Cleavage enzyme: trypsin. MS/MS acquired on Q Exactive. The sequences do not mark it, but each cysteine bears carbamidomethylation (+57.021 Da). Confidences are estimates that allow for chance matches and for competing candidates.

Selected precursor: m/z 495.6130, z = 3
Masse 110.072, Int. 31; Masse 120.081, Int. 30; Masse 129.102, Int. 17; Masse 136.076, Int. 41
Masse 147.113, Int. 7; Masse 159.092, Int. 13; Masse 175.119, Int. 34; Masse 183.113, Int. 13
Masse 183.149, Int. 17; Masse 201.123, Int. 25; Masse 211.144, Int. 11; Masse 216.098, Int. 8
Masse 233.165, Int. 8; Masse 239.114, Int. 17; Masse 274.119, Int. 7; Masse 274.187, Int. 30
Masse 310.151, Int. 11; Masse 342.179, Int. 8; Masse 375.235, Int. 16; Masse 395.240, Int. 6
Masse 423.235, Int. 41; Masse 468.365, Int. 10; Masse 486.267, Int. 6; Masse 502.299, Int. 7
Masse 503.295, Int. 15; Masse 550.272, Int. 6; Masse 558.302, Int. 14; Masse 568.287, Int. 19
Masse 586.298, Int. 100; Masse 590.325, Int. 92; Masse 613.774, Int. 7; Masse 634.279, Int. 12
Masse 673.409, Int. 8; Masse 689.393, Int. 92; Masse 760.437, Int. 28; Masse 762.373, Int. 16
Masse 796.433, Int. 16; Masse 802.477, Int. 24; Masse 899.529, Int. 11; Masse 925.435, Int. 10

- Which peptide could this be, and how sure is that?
  HTALYPLVSQSLR - confident, 99%

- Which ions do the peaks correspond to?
  y1	175.119
y3	375.235
y4	503.295
y5	590.325
y6	689.393
y7	802.477
y8	899.529
b2	239.114
b3	310.151
b4	423.235
b5	586.298
b6++	342.179
b7	796.433
y4-NH3	486.267
b5-H2O	568.287
a4	395.240
a5	558.302
internal-SL-H2O	183.113
internal-PL-CO	183.149
internal-SL	201.123
internal-PL	211.144
internal-SQ	216.098
immonium H	110.072
immonium Y	136.076